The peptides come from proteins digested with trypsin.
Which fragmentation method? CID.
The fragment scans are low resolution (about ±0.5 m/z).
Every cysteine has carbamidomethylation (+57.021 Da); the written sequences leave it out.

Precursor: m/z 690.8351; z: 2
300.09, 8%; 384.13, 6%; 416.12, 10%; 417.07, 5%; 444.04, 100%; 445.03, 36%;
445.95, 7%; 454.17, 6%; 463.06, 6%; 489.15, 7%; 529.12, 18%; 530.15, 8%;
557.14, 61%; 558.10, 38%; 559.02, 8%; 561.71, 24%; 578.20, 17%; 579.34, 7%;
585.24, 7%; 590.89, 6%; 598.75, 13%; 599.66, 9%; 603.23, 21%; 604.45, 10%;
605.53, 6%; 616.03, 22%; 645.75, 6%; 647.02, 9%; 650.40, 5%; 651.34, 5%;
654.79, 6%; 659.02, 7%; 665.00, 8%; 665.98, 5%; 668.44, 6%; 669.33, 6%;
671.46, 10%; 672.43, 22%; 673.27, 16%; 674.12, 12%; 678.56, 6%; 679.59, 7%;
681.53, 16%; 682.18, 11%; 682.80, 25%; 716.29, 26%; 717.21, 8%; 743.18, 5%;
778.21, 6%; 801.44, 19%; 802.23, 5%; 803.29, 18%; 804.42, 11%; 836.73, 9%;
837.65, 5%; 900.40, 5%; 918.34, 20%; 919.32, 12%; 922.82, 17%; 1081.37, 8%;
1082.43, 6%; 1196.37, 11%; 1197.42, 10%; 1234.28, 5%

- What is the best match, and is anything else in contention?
  ALDYDSLNENVK, 99%

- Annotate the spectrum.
  b3 = 300.09 | b4 = 463.06 | y4 = 489.15 | b5 = 578.20 | b5 M+1 = 579.34 | y5-H2O = 585.24 | y10(2+) = 598.75 | y5 = 603.23 | y6 = 716.29 | y6 M+1 = 717.21 | b7 = 778.21 | y7 = 803.29 | y7 M+1 = 804.42 | y8-H2O = 900.40 | y8 = 918.34 | y8 M+1 = 919.32 | y9 = 1081.37 | y9 M+1 = 1082.43 | y10 = 1196.37 | y10 M+1 = 1197.42

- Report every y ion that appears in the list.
  y4, y5, y6, y7, y8, y9 and y10.